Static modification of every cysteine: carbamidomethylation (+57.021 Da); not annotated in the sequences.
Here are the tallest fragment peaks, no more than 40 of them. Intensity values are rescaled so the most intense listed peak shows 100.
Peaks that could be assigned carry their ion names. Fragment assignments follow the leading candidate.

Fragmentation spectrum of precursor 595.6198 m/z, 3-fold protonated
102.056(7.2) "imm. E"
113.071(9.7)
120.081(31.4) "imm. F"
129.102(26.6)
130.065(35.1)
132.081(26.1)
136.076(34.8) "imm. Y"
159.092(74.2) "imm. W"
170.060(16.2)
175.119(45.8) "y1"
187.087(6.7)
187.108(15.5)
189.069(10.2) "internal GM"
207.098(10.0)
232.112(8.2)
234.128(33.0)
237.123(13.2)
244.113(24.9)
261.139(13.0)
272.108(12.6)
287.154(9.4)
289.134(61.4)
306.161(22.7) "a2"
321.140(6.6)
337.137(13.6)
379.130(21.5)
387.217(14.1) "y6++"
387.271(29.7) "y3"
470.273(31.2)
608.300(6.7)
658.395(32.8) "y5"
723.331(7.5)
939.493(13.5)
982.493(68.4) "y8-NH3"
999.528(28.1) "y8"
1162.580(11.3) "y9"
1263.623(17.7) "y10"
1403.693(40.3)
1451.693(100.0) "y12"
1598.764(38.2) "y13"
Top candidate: WFGMTYPEDRDIVR
ID confidence: confident
Runners-up: none
Modified residues: none; Calculated monoisotopic mass: 1783.8352 Da; Mass error: +1.3 ppm; Matched intensity: 55%; Bonds covered: 9 of 13; From protein: Nucleotidyl transferase domain-containing protein (FUT82_15020, A0A0B7GYW3); Location: 274-287; Precursor neutral mass: 1783.838 Da; Specificity: one end was not made by the enzyme; Stretches of unproven order: G3-M4, P7-E8, R10-D11, I12-V13

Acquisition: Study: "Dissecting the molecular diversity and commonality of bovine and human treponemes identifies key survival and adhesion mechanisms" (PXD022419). The digest was prepared with trypsin. Instrument for these spectra: Q Exactive.